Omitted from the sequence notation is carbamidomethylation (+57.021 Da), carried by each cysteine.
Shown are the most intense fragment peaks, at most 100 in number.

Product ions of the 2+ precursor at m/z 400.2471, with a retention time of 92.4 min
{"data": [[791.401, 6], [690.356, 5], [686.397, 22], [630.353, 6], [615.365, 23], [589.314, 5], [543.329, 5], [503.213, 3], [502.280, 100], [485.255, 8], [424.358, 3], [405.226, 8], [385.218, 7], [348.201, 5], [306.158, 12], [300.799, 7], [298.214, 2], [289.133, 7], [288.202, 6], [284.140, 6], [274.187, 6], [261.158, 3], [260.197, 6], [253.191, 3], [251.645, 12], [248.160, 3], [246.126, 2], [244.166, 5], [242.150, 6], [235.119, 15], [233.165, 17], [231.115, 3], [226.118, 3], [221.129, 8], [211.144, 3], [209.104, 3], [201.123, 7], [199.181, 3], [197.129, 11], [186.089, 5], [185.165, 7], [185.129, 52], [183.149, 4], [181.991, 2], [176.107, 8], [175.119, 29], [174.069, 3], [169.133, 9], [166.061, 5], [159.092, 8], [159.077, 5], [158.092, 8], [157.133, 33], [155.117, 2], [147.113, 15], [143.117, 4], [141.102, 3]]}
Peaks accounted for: 502.280 = y4 | 185.129 = b2 | 157.133 = a2 | 175.119 = y1 | 615.365 = y5 | 686.397 = y6 | 306.158 = y2 | 251.645 = y4++ | 197.129 = int(PV) | 169.133 = int(PV-CO) | 405.226 = y3 | 485.255 = y4-NH3 | 158.092 = y1-NH3 | 289.133 = y2-NH3 | 183.149 = int(LP-CO) | 231.115 = int(VM) | 211.144 = int(LP) | 298.214 = b3
Top candidate: LALPVMR - 0.99
Mods: none
Formula: C36H66N10O8S
Monoisotopic mass: 798.4786 Da
Explained intensity: 61%
Source protein: Estradiol 17-beta-dehydrogenase 2 (Hsd17b2, Q62730)
Order not fixed by the main ion series: none

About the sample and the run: The sample comes from Rattus norvegicus. Recorded for this sample: strain: Sprague-Dawley; material: liver; treatment: none (standard diet alone); dose: 0 mg/kg body weight; medium: standard diet; time: 12 weeks. The proteins underwent trypsin digestion. Acquisition: HCD on Q Exactive.